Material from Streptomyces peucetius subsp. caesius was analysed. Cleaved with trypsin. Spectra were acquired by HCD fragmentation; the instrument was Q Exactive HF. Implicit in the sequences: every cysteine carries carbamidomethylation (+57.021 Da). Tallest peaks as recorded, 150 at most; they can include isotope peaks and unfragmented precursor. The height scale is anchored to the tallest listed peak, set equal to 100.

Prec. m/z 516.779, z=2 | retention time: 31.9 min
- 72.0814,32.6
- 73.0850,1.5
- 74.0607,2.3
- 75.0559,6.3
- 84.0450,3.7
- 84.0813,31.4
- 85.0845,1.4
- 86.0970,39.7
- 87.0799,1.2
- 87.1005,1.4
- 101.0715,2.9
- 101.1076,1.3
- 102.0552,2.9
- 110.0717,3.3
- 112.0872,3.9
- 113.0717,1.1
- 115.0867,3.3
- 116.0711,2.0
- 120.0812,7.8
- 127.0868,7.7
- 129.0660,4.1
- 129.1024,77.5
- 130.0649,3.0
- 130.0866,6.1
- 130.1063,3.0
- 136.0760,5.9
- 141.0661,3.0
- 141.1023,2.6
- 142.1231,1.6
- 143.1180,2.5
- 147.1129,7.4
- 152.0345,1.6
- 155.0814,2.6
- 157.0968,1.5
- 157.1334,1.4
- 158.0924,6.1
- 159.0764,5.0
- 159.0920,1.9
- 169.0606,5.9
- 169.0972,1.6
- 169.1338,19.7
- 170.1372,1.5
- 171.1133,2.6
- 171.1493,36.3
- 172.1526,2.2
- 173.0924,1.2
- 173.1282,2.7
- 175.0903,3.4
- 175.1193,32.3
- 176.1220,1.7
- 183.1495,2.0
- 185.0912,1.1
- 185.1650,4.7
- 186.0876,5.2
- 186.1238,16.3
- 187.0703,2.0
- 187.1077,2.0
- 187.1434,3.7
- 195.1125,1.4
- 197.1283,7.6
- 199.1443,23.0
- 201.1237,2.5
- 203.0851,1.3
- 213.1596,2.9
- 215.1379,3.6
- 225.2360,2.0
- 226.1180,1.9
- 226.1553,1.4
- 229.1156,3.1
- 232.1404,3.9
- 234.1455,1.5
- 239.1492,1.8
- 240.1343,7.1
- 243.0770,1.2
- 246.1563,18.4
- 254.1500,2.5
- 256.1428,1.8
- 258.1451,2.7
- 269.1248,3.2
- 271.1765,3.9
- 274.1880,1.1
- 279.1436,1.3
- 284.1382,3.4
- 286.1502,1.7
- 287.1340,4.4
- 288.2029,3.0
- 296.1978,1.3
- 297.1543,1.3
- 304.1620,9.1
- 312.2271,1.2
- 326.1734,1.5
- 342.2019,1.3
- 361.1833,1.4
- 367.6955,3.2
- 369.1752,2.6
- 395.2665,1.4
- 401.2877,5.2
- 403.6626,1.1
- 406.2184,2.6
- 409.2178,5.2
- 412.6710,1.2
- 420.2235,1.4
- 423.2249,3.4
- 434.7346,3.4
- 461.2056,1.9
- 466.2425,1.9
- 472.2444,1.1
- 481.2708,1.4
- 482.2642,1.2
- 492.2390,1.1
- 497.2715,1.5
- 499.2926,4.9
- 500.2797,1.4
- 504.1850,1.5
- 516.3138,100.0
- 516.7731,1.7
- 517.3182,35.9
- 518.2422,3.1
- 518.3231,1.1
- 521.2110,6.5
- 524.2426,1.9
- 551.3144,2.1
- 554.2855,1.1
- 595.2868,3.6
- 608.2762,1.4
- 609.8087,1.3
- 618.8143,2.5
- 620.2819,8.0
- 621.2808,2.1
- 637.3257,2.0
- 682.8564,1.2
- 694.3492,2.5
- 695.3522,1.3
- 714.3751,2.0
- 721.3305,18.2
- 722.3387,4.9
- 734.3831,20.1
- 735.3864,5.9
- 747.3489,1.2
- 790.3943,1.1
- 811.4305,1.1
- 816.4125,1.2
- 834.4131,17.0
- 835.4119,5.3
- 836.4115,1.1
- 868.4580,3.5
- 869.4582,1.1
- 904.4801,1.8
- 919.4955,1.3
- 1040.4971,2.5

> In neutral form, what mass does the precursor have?
1031.543 Da [(m/z − 1.00728) × 2].

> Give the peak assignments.
* 72.0814 = immonium V
* 73.0850 = immonium V iso1
* 74.0607 = immonium T
* 86.0970 = immonium L/I
* 87.1005 = immonium L/I iso1
* 112.0872 = immonium R-NH3
* 158.0924 = y1-NH3
* 171.1493 = a2
* 172.1526 = a2 iso1
* 175.1193 = y1
* 176.1220 = y1 iso1
* 199.1443 = b2
* 246.1563 = y2
* 312.2271 = b3
* 361.1833 = y3
* 395.2665 = b4-H2O
* 504.1850 = y4-NH3
* 521.2110 = y4
* 620.2819 = y5
* 621.2808 = y5 iso1
* 721.3305 = y6
* 722.3387 = y6 iso1
* 834.4131 = y7
* 835.4119 = y7 iso1
* 836.4115 = y7 iso2

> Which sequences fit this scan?
VVITVCDAR
Certainty: 99%